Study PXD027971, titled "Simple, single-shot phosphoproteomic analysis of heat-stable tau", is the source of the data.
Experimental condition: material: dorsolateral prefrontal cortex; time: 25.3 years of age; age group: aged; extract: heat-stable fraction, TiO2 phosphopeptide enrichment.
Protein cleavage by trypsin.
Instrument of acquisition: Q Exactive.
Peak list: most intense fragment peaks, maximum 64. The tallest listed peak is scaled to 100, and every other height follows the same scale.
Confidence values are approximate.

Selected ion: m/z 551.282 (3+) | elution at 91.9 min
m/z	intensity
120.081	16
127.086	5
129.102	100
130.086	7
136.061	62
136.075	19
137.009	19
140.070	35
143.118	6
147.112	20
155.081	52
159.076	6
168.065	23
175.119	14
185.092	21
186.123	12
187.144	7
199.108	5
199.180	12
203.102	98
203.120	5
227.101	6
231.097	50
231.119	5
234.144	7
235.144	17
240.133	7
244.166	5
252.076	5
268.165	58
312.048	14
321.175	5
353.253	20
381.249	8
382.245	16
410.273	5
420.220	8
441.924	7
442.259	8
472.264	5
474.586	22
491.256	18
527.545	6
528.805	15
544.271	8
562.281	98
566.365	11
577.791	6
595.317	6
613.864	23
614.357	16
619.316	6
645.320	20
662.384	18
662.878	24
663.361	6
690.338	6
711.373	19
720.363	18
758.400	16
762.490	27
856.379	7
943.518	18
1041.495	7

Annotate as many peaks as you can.
y1+ = 147.112, y2+ = 234.144, y3+ = 321.175, y6+ = 562.281, y8+ = 856.379, y10+ = 1041.495, y11++ = 577.791, y14++ = 711.373, y14+++ = 474.586, b2+ = 231.097, y1-H2O+ = 129.102, y1-NH3+ = 130.086, y6-H2O+ = 544.271, y7-H3PO4+ = 645.320, y8-H3PO4+ = 758.400, y10-H3PO4+ = 943.518, y10-H3PO4++ = 472.264, y11-H3PO4++ = 528.805, y14-H3PO4++ = 662.384, a2+ = 203.102, PGL internal = 268.165, PGLL internal = 381.249, PGLLGK internal = 566.365

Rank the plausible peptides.
TEPGLLGKLT[+79.9663]PGSSSK
Confidence: 0.99